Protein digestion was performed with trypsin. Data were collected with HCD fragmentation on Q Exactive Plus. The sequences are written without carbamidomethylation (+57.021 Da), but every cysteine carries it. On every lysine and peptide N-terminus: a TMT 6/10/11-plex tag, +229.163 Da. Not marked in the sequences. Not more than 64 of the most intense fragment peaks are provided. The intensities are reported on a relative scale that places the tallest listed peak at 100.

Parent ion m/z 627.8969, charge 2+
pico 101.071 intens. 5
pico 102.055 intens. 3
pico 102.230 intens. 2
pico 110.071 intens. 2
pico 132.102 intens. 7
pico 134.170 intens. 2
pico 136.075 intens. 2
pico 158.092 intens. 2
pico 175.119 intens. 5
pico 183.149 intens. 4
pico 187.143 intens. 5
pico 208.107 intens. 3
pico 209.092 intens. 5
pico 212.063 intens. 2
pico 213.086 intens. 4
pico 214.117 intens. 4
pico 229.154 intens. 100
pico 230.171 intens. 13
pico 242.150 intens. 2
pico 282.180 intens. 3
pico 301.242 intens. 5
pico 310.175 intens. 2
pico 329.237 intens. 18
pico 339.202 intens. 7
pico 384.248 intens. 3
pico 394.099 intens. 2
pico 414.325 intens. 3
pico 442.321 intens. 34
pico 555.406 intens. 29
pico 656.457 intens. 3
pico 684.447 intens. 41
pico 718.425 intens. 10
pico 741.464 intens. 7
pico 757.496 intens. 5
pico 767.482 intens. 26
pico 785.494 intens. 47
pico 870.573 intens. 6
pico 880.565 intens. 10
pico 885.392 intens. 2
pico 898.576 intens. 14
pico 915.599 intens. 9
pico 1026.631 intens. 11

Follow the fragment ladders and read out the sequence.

From precursor m/z 627.8969 and charge 2+, the neutral mass comes to 1253.779 Da.

b-ion ladder, read starting at the N-terminus, from a single proton (1.007):
b1 329.237: +328.230 = V with the terminal +229.16
b2 442.321: +113.084 = L/I
b3 555.406: +113.085 = L/I
b4 684.447: +129.041 = E
b5 785.494: +101.047 = T
b6 898.576: +113.082 = L/I
b7 1026.631: +128.055 = Q
From the final b ion to the whole peptide (MH+ minus water): 210.14 = a gap that fits L/I + P (order open)

From these steps alone: VLLETLQ{210.14}. L stands for leucine or isoleucine, which have the same mass.

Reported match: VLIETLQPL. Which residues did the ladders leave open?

- PL: calculated 210.137, observed 210.14
Whole peptide: calculated 1253.780 Da, measured 1253.779.

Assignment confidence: high, 99%
Identified fragments: 101.071 is Q immonium, 102.055 is E immonium, 132.102 is y1, 229.154 is y2, 230.171 is intact tag, 242.150 is int LQ, 301.242 is a1, 329.237 is b1, 339.202 is y3-H2O, 414.325 is a2, 442.321 is b2, 555.406 is b3, 684.447 is b4, 757.496 is a5, 767.482 is b5-H2O, 785.494 is b5, 880.565 is b6-H2O, 898.576 is b6, 1026.631 is b7